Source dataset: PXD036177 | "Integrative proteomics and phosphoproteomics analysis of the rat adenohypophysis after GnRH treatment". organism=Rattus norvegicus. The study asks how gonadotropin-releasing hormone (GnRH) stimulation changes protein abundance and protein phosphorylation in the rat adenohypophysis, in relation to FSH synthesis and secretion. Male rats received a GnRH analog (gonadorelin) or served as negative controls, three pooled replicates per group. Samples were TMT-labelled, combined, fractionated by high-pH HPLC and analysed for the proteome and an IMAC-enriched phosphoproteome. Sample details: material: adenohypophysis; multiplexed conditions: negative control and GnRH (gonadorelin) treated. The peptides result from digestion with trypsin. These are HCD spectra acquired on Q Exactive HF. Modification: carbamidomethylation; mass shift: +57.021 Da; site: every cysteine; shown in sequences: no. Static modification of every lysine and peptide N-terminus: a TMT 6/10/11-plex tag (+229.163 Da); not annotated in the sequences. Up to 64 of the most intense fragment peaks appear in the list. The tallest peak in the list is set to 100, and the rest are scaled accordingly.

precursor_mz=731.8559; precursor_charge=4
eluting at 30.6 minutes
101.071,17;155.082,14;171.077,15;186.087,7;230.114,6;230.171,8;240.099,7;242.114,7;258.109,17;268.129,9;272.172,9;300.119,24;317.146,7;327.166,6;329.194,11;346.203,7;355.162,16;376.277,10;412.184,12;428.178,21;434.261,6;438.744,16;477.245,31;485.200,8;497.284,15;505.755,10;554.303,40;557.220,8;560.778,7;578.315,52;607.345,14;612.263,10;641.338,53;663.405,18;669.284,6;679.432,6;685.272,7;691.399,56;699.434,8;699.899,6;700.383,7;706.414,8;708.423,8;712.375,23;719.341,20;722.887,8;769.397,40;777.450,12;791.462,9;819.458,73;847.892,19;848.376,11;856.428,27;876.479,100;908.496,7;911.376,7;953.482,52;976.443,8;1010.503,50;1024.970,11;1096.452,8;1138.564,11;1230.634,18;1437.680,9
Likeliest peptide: GFSGLQGPP[Oxidation]GSP[Oxidation]GSP[Oxidation]GEQGPSGASGPAGPR
Chance of being right: 0.70
Peaks accounted for:
101.071,17 Imm-Q;155.082,14 GP internal;171.077,15 P[Oxidation]G internal;186.087,7 QG internal;230.114,6 EQ-CO internal;230.171,8 cleaved tag;240.099,7 EQ-H2O internal;242.114,7 GPS internal;258.109,17 EQ internal;268.129,9 GPP[Oxidation] internal;272.172,9 y2;300.119,24 P[Oxidation]GE internal;317.146,7 ?;327.166,6 ?;329.194,11 y3;346.203,7 ?;355.162,16 PP[Oxidation]GS internal;376.277,10 ?;412.184,12 EQGP internal;428.178,21 P[Oxidation]GEQ internal;434.261,6 b2;438.744,16 ?;477.245,31 y11++;485.200,8 P[Oxidation]GEQG internal;497.284,15 y5;505.755,10 y12++;554.303,40 y6;557.220,8 P[Oxidation]GSP[Oxidation]GE internal;560.778,7 y13-H2O++;578.315,52 b4;607.345,14 ?;612.263,10 ?;641.338,53 y7;663.405,18 a5;669.284,6 ?;679.432,6 ?;685.272,7 ?;691.399,56 b5;699.434,8 ?;699.899,6 ?;700.383,7 ?;706.414,8 ?;708.423,8 ?;712.375,23 y8;719.341,20 y16++;722.887,8 ?;769.397,40 y9;777.450,12 ?;791.462,9 a6;819.458,73 b6;847.892,19 y19++;848.376,11 ?;856.428,27 y10;876.479,100 b7;908.496,7 ?;911.376,7 ?;953.482,52 y11;976.443,8 y22++;1010.503,50 y12;1024.970,11 y23++;1096.452,8 ?;1138.564,11 y13;1230.634,18 b11;1437.680,9 y16